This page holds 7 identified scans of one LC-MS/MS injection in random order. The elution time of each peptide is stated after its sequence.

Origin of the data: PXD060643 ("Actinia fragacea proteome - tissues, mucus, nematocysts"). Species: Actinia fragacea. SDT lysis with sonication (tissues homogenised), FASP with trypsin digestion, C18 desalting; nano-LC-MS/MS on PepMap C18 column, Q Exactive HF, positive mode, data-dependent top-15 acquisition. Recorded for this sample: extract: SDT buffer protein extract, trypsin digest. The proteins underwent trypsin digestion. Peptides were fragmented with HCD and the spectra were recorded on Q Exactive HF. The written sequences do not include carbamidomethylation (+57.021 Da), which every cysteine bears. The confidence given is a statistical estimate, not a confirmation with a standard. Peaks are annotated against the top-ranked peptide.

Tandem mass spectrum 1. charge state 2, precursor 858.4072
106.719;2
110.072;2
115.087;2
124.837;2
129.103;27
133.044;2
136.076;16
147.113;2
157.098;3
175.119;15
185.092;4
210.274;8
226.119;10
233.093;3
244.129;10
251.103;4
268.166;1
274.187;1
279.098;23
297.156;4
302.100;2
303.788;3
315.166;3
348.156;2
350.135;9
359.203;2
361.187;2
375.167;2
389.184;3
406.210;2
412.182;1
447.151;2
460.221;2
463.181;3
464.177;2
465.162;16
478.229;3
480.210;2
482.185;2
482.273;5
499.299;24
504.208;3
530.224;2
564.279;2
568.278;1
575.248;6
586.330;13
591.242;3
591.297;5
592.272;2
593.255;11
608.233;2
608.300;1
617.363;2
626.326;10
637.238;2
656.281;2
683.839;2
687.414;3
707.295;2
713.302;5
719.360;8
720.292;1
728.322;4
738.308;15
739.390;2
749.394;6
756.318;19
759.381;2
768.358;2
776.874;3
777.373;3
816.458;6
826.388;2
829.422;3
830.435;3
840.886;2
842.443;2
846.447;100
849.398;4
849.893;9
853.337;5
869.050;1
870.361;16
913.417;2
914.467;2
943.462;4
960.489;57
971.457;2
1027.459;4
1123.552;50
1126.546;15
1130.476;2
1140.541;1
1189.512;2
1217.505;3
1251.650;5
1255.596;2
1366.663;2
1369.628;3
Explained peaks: 175.119 y1 +R, 274.187 y2 +V, 499.299 y4 +PQ, 586.330 y5 +S, 749.394 y6 +Y, 846.447 y7 +P, 960.489 y8 +N, 1123.552 y9 +Y, 1251.650 y10 +K, 626.326 y10²⁺, 1366.663 y11 +D, 683.839 y11²⁺, 719.360 y12²⁺ +A, 776.874 y13²⁺ +D, 279.098 b2 +YD, 350.135 b3 +A, 465.162 b4 +D, 593.255 b5 +K, 756.318 b6 +Y, 870.361 b7 +N, 1130.476 b9 +PY, 1217.505 b10 +S, 482.273 y4-NH3, 829.422 y7-NH3, 943.462 y8-NH3, 768.358 y13-NH3²⁺, 447.151 b4-H2O, 575.248 b5-H2O, 738.308 b6-H2O, 853.337 b7-NH3, 713.302 b12-NH3²⁺, 251.103 a2, 728.322 a6, 1189.512 a10, 849.398 precursor-H2O²⁺, 849.893 precursor-NH3²⁺, 157.098 int SP-CO, 185.092 int SP, 226.119 int PQ, 244.129 int DK, 302.100 int DAD, 315.166 int ADK, 348.156 int PYS, 375.167 int YNP, 406.210 int KYN, 478.229 int ADKY, 136.076 Imm-Y, 777.373 y13²⁺+i
Ranked matches:
  YDADKYNPYSPQVR: 99%
Recorded at 30.6 min

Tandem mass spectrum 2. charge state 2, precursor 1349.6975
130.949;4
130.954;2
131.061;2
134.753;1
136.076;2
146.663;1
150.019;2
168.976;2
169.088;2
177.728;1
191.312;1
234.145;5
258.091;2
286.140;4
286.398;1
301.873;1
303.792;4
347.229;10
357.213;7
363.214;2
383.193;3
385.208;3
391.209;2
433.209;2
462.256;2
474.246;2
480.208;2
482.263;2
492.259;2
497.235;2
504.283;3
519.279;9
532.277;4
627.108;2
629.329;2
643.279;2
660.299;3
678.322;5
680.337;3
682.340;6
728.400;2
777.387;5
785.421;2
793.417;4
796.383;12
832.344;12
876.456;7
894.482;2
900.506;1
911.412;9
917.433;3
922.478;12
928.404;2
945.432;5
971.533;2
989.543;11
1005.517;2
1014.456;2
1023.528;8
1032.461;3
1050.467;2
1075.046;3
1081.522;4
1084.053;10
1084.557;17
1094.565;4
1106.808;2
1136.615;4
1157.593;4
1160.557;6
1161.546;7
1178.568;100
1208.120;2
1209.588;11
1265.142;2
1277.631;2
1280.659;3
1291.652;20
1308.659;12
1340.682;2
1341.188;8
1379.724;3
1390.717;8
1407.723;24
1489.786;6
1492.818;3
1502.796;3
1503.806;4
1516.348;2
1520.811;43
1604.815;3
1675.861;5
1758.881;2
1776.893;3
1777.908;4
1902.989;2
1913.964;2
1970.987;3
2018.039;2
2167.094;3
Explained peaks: 234.145 y2 +SK, 347.229 y3 +L, 462.256 y4 +D, 519.279 y5 +G, 682.340 y6 +Y, 796.383 y7 +N, 911.412 y8 +D, 1081.522 y10 +GL, 1178.568 y11 +P, 1291.652 y12 +I, 1390.717 y13 +V, 1489.786 y14 +V, 1604.815 y15 +D, 1675.861 y16 +A, 1776.893 y17 +T, 1913.964 y18 +H, 1970.987 y19 +G, 2167.094 y21 +PV, 1084.053 y21²⁺, 1157.593 y22²⁺ +F, 286.140 b3 +LGD, 385.208 b4 +V, 532.277 b5 +F, 629.329 b6 +P, 728.400 b7 +V, 785.421 b8 +G, 922.478 b9 +H, 1023.528 b10 +T, 1094.565 b11 +A, 1209.588 b12 +D, 1308.659 b13 +V, 1407.723 b14 +V, 1520.811 b15 +I, 894.482 b18²⁺ +PGL, 1902.989 b19 +D, 1160.557 y11-H2O, 1161.546 y11-NH3, 1758.881 y17-H2O, 1075.046 y21-H2O²⁺, 1005.517 b10-H2O, 1502.796 b15-H2O, 357.213 a4, 504.283 a5, 1280.659 a13, 1379.724 a14, 1492.818 a15, 1340.682 precursor-H2O²⁺, 1341.188 precursor-NH3²⁺, 383.193 int PGLD, 391.209 int PVGH, 492.259 int PVGHT, 497.235 int PGLDN, 660.299 int PGLDNY, 136.076 Imm-Y, 1084.557 y21²⁺+i, 1503.806 b15-H2O+i, 1777.908 y17+i
Ranked matches:
  LGDVFPVGHTADVVIPGLDNYGDLSK: 99%
Recorded at 74.2 min

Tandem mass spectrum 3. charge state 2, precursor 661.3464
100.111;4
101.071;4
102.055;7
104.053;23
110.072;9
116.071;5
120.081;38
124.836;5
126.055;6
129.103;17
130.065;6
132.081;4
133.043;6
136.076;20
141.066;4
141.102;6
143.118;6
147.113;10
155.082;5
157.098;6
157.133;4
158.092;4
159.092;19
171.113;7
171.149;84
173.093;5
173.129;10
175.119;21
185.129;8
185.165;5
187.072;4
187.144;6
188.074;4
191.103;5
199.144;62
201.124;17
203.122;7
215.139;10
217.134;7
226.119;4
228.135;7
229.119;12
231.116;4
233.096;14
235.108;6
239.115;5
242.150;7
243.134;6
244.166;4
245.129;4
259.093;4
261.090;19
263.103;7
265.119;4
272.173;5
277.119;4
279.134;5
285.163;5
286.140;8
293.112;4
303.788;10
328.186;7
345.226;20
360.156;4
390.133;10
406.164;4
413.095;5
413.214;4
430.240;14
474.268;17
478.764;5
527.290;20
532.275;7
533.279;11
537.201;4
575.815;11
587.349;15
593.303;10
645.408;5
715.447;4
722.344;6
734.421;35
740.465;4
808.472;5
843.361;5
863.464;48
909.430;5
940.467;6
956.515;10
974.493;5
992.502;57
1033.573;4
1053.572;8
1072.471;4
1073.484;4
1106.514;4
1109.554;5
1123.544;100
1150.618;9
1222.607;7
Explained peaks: 175.119 y1 +R, 345.226 y3 +GL, 474.268 y4 +E, 587.349 y5 +I, 734.421 y6 +F, 863.464 y7 +E, 992.502 y8 +E, 1123.544 y9 +M, 1222.607 y10 +V, 199.144 b2 +VV, 158.092 y1-NH3, 974.493 y8-H2O, 1106.514 y9-NH3, 171.149 a2, 143.118 int GL-CO, 171.113 int GL, 187.072 int EG, 203.122 int VM-CO, 215.139 int IE-CO, 231.116 int VM, 233.096 int ME-CO, 243.134 int IE, 259.093 int EE, 261.090 int ME, 277.119 int EF, 360.156 int VME, 390.133 int MEE, 406.164 int EEF, 537.201 int MEEF, 102.055 Imm-E, 104.053 Imm-M, 120.081 Imm-F
Ranked matches:
  VVMEEFIEGLR: 99%
Recorded at 67.5 min

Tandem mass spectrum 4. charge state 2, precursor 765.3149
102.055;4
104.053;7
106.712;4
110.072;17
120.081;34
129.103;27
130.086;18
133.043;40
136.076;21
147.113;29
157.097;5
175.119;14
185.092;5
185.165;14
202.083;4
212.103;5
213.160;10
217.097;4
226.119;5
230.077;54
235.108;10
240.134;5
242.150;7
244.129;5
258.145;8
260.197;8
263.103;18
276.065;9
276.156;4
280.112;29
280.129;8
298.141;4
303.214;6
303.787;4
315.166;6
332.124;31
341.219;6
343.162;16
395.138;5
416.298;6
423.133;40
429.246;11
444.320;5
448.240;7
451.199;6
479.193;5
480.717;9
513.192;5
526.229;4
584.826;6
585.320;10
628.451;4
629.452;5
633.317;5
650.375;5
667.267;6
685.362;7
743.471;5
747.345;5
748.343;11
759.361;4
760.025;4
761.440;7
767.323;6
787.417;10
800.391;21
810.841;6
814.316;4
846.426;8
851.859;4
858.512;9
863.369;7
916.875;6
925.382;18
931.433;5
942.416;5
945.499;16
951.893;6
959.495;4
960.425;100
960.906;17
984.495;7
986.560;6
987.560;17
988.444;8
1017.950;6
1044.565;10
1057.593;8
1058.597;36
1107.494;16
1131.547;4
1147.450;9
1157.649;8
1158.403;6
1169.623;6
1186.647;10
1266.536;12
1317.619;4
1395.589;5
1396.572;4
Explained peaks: 147.113 y1 +K, 276.156 y2 +E, 448.240 y4 +TA, 633.317 y6 +NA, 748.343 y7 +D, 863.369 y8 +D, 960.425 y9 +P, 480.717 y9²⁺, 1107.494 y10 +F, 263.103 b2 +FD, 423.133 b3 +C, 129.103 y1-H2O, 130.086 y1-NH3, 258.145 y2-H2O, 942.416 y9-H2O, 235.108 a2, 395.138 a3, 226.119 int ATA-H2O, 244.129 int ATA, 513.192 int PDDNA, 102.055 Imm-E, 120.081 Imm-F, 133.043 Imm-C(cam)
Ranked matches:
  FDCFPDDNATAEK: 99%
Recorded at 35.7 min

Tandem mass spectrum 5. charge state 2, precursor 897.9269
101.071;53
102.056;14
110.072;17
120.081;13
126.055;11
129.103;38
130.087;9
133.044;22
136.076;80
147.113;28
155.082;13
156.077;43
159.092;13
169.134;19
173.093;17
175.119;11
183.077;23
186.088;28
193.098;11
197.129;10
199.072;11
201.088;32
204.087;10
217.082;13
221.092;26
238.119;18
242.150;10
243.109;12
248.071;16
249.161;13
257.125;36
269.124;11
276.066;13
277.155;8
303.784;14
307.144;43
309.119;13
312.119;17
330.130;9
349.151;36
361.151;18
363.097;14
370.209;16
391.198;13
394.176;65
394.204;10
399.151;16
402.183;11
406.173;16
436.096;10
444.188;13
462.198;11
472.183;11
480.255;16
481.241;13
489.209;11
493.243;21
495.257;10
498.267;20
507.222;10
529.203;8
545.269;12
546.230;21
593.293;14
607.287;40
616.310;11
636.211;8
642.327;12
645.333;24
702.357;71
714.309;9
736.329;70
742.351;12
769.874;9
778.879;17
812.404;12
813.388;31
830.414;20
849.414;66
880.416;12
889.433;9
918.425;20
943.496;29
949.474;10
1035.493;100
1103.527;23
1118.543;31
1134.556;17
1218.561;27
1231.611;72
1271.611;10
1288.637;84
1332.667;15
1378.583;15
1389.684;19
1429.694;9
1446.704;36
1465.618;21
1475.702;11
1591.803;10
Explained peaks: 147.113 y1 +K, 307.144 y2 +C, 394.176 y3 +S, 493.243 y4 +V, 607.287 y5 +N, 736.329 y6 +E, 849.414 y7 +I, 1035.493 y8 +W, 1134.556 y9 +V, 1231.611 y10 +P, 616.310 y10²⁺, 1288.637 y11 +G, 1389.684 y12 +T, 1446.704 y13 +G, 221.092 b2 +YG, 349.151 b3 +Q, 406.173 b4 +G, 507.222 b5 +T, 129.103 y1-H2O, 130.087 y1-NH3, 1271.611 y11-NH3, 778.879 y14-H2O²⁺, 489.209 b5-H2O, 546.230 b6-H2O, 742.351 b8-H2O, 193.098 a2, 155.082 int GP, 169.134 int PV-CO, 186.088 int GQ, 197.129 int PV, 243.109 int GQG, 248.071 int SC, 101.071 Imm-Q, 102.056 Imm-E, 133.044 Imm-C(cam), 136.076 Imm-Y, 159.092 Imm-W
Ranked matches:
  YGQGTGPVWIENVSCK: 99%
Recorded at 50.3 min

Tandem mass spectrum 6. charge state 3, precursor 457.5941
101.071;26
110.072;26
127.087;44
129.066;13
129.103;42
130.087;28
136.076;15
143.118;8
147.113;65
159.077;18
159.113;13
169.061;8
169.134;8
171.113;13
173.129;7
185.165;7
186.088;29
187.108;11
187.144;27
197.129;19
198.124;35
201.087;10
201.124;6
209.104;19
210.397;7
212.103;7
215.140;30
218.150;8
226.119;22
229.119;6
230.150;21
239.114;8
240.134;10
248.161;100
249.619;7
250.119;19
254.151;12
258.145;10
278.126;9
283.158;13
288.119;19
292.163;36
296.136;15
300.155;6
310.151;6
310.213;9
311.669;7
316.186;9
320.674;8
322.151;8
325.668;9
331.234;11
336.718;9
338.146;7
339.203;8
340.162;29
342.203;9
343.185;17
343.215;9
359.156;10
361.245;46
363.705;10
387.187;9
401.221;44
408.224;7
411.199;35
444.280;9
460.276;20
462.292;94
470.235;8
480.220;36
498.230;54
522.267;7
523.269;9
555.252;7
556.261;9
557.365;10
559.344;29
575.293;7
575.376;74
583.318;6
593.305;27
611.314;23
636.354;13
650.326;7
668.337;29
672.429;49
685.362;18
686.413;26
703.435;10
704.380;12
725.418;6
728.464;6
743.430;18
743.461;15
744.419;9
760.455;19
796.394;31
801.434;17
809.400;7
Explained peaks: 147.113 y1 +K, 248.161 y2 +T, 361.245 y3 +L, 462.292 y4 +T, 575.376 y5 +L, 703.435 y6 +Q, 760.455 y7 +G, 340.162 b3 +TTH, 411.199 b4 +A, 498.230 b5 +S, 249.619 b5²⁺, 611.314 b6 +L, 668.337 b7 +G, 796.394 b8 +Q, 129.103 y1-H2O, 130.087 y1-NH3, 230.150 y2-H2O, 444.280 y4-H2O, 557.365 y5-H2O, 686.413 y6-NH3, 343.215 y6-H2O²⁺, 743.430 y7-NH3, 322.151 b3-H2O, 480.220 b5-H2O, 593.305 b6-H2O, 650.326 b7-H2O, 325.668 b7-H2O²⁺, 470.235 a5, 583.318 a6, 143.118 int LG-CO, 159.077 int AS, 171.113 int LG, 173.129 int SL-CO, 186.088 int GQ, 187.144 int LT-CO, 197.129 int LT-H2O, 201.124 int SL, 209.104 int HA, 215.140 int LT, 239.114 int TH, 240.134 int SLG-H2O, 258.145 int SLG, 278.126 int HAS-H2O, 296.136 int HAS, 310.151 int THA, 316.186 int TLT, 101.071 Imm-Q, 110.072 Imm-H
Ranked matches:
  TTHASLGQLTLTK: 99%
Recorded at 29.9 min

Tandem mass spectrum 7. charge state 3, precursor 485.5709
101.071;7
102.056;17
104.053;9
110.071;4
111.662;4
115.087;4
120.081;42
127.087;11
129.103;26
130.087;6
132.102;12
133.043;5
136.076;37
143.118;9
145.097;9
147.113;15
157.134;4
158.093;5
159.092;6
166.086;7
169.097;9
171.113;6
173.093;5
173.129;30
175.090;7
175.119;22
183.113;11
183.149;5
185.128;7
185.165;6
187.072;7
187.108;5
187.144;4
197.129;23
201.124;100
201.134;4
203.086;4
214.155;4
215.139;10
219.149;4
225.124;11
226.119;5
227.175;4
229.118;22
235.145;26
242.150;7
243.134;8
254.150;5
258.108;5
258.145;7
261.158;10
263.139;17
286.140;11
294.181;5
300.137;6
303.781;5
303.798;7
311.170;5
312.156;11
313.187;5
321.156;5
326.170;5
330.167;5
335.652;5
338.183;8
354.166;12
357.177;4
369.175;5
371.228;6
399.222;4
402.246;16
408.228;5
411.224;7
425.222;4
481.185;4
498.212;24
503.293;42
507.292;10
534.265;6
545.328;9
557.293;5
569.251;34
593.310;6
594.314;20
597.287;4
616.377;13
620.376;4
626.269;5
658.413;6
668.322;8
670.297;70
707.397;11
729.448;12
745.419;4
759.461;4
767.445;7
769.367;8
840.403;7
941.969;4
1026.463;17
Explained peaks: 175.119 y1 +R, 338.183 y2 +Y, 498.212 y3 +C, 569.251 y4 +A, 670.297 y5 +T, 335.652 y5²⁺, 769.367 y6 +V, 840.403 y7 +A, 1026.463 y9 +AD, 229.118 b2 +DL, 330.167 b3 +T, 158.093 y1-NH3, 321.156 y2-NH3, 481.185 y3-NH3, 312.156 b3-H2O, 411.224 b4-H2O, 597.287 b6-H2O, 668.322 b7-H2O, 201.124 a2, 258.108 int ADA, 286.140 int VAD, 357.177 int VADA, 133.043 Imm-C(cam), 136.076 Imm-Y
Ranked matches:
  DLTVADAVTACYR: 99%
Recorded at 54.7 min